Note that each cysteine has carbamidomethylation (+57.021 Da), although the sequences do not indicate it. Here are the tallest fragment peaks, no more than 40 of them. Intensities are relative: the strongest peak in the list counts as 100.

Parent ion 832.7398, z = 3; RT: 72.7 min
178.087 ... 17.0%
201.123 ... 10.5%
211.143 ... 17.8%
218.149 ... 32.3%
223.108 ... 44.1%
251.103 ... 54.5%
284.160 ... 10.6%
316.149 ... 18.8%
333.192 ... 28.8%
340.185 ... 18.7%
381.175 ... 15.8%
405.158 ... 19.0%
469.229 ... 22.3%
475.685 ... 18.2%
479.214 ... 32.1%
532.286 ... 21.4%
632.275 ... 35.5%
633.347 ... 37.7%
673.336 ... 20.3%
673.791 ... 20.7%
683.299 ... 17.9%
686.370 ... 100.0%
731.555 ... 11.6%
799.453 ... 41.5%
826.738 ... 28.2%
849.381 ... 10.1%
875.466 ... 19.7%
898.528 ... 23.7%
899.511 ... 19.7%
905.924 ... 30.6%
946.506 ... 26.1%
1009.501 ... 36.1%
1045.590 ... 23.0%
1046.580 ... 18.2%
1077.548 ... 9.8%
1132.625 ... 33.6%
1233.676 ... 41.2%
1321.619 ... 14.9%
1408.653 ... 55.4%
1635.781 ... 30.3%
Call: YSIDPSVVNISDEMAK(gg)TAQWK
Chance of being right: 0.99
PTMs: a diglycine remnant of ubiquitin on K16
Formula: C109H170N28O37S
Bonds covered: 10 of 20
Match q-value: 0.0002
Protein match: Sodium bicarbonate cotransporter 3 (Slc4a7, Q8BTY2)
Stretches of unproven order: Y1-S2, I3-D4, P5-V8, N9-I10, D12-E13, K16-T17, A18-Q19, W20-K21
Annotation:
y11 1408.653
b2 251.103
a2 223.108
y17^2 1009.501
b4 479.214
y13 1635.781
y2 333.192
precursor-18^3 826.738
y7 946.506
y4 532.286
y6 875.466
internal SID 316.149
y10 1321.619
internal PSV 284.160
internal SI 201.123
y8 1077.548

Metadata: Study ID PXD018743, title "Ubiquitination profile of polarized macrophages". Origin (species): Mus musculus. Experimental condition: material: macrophages; treatment: lipopolysaccharide; extract: K-ε-GG ubiquitin remnant peptide enrichment. The proteins were cleaved with trypsin. The instrument was Q Exactive, and the fragmentation method was HCD.